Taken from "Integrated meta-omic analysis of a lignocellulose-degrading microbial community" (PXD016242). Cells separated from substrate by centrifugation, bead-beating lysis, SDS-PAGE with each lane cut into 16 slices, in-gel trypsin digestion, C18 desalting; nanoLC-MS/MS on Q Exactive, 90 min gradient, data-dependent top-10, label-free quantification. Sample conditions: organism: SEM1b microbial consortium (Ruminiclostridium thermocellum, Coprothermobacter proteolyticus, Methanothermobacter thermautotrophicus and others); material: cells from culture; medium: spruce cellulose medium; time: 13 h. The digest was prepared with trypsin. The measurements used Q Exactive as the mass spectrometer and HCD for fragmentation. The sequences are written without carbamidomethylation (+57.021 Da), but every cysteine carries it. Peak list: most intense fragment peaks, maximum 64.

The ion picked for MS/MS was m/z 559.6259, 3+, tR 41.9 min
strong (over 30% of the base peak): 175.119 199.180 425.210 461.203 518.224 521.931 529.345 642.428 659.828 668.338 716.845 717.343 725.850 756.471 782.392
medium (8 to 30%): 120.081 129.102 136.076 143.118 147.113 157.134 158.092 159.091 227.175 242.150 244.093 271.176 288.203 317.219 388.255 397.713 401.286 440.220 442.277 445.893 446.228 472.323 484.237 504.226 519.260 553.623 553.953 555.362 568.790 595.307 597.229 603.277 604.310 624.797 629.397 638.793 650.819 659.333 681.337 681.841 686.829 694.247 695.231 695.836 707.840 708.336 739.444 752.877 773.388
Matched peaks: y1 = 175.119; y2 = 288.203; y3 = 401.286; y4 = 472.323; y5 = 529.345; y6 = 642.428; y7 = 756.471; y10^2+ = 519.260; y11^2+ = 568.790; y12^2+ = 604.310; y13^2+ = 668.338; y13^3+ = 445.893; y14^2+ = 725.850; y14^3+ = 484.237; y15^2+ = 782.392; y15^3+ = 521.931; b2 = 227.175; y1-NH3 = 158.092; y2-NH3 = 271.176; y7-NH3 = 739.444; y12-H2O^2+ = 595.307; y13-H2O^2+ = 659.333; y13-NH3^2+ = 659.828; y14-H2O^2+ = 716.845; y14-NH3^2+ = 717.343; y15-H2O^2+ = 773.388; a2 = 199.180; prec-H2O^3+ = 553.623; prec-NH3^3+ = 553.953; int. AVA = 242.150; int. DQ = 244.093; y13^3+ isotope = 446.228
Candidates, best first:
  LLDQAVAGDNIGALLR, carrying a calcium ion in place of two protons (+37.947 Da) at an undetermined site	90%
From protein: Elongation factor Tu (tuf, A3DJ00)